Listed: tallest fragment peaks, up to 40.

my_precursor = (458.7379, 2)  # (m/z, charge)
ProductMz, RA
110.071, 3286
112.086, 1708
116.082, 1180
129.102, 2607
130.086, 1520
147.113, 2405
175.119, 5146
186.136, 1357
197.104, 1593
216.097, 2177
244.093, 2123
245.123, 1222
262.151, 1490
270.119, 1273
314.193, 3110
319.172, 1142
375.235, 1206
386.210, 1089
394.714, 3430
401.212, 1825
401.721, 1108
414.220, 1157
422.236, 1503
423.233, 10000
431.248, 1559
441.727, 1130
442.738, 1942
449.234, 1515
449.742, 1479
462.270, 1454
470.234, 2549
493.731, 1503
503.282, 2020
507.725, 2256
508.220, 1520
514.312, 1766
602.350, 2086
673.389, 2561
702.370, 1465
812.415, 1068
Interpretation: NEAVENIK
Conf.: firm
Calculated mass: 915.4662 Da | Precursor error: -5.4 ppm | Backbone bonds with an ion: 5 of 7 | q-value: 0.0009 | Species: Mus musculus | Order not shown by the fragments: E5-I7
Interpreted peaks:
129.10 y1-H2O
130.09 y1-NH3
147.11 y1
216.10 a2
244.09 b2
401.72 y7 2+
503.28 y4
602.35 y5
673.39 y6

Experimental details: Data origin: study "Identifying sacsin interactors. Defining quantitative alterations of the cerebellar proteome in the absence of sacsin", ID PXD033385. The study's record names Homo sapiens and Mus musculus. Sample conditions: strain: C57BL/6; material: cerebellum; genotype: Sacs knockout; extract: whole tissue lysate (8 M urea); method: Orbitrap Exploris 480. Protease used: trypsin. Fragmentation | HCD.